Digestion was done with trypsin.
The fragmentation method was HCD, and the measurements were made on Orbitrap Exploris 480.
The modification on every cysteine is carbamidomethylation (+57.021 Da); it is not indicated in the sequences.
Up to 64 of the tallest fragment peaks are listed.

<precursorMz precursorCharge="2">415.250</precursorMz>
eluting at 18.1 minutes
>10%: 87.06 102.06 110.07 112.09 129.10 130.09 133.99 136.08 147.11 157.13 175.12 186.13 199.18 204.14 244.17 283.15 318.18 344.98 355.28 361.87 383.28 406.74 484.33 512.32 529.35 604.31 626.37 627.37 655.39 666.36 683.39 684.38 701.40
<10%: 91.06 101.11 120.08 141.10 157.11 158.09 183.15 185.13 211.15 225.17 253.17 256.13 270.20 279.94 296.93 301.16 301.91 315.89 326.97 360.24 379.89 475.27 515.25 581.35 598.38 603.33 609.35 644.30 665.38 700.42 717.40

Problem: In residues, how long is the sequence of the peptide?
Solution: It has 7 residues.

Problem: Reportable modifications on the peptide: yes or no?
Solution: No modifications to list.

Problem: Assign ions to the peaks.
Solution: 129.10 y1-H2O+, 512.32 b4+, 147.11 y1+, 130.09 y1-NH3+, 204.14 y2+, 683.39 b6+, 406.74 precursor-NH3++, 383.28 b3+, 87.06 Imm-N, 655.39 a6+, 355.28 a3+, 318.18 y3+, 186.13 y2-H2O+, 484.33 a4+, 666.36 b6-NH3+, 102.06 Imm-E, 112.09 Imm-R-NH3, 270.20 b2+, 101.11 Imm-K, 301.16 y3-NH3+, 253.17 b2-NH3+, 665.38 b6-H2O+

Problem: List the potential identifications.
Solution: RLIENGK
Assignment confidence: 95%

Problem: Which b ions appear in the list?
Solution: b2, b3, b4 and b6.